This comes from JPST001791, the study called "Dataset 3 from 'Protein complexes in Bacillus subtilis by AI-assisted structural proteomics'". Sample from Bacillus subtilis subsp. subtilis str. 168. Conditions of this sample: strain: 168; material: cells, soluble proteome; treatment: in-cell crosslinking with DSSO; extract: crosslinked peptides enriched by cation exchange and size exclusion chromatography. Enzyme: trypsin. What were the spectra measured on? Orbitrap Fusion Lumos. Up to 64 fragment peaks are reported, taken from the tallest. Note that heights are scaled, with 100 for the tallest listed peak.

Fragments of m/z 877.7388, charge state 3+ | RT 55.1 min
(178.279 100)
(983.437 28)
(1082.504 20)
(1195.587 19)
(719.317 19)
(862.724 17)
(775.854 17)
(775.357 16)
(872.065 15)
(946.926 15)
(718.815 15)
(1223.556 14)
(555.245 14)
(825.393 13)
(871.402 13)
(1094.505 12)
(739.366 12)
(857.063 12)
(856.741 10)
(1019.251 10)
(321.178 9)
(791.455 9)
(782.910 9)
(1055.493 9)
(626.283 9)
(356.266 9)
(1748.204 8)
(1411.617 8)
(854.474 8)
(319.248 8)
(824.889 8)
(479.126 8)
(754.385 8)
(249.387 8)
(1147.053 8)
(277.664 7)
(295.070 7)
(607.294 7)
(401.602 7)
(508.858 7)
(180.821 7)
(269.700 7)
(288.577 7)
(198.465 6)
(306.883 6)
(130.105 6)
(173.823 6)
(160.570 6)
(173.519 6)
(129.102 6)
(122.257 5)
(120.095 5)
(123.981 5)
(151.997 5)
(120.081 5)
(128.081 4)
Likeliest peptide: VSAGEDDTSKDM[+15.9949]LALVDELASM[+15.9949]SSK [high, 90%]
Chemical formula: C106H179N27O46S2
Theoretical neutral mass: 2630.1939 Da
Bonds covered: 8 of 24
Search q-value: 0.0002
Protein match: NADH dehydrogenase (ahpF, P42974)
Protein positions: 26-50
Neutral mass: 2630.195 Da
Labelled peaks:
(178.279 100) (?)
(983.437 28) (y9)
(1082.504 20) (y10)
(1195.587 19) (y11)
(719.317 19) (b14++ iso1)
(862.724 17) (?)
(775.854 17) (b15++ iso1)
(775.357 16) (b15++)
(872.065 15) (p-NH3+++)
(946.926 15) (b18++)
(718.815 15) (b14++)
(1223.556 14) (?)
(555.245 14) (y5)
(825.393 13) (b16++ iso1)
(871.402 13) (?)
(1094.505 12) (y20++)
(739.366 12) (y7)
(857.063 12) (?)
(856.741 10) (?)
(1019.251 10) (?)
(321.178 9) (y3)
(791.455 9) (?)
(782.910 9) (?)
(1055.493 9) (?)
(626.283 9) (y6)
(356.266 9) (?)
(1748.204 8) (?)
(1411.617 8) (?)
(854.474 8) (?)
(319.248 8) (?)
(824.889 8) (b16++)
(479.126 8) (?)
(754.385 8) (?)
(249.387 8) (?)
(1147.053 8) (?)
(277.664 7) (?)
(295.070 7) (?)
(607.294 7) (?)
(401.602 7) (?)
(508.858 7) (?)
(180.821 7) (?)
(269.700 7) (?)
(288.577 7) (?)
(198.465 6) (?)
(306.883 6) (?)
(130.105 6) (?)
(173.823 6) (?)
(160.570 6) (?)
(173.519 6) (?)
(129.102 6) (y1-H2O)
(122.257 5) (?)
(120.095 5) (?)
(123.981 5) (?)
(151.997 5) (?)
(120.081 5) (?)
(128.081 4) (?)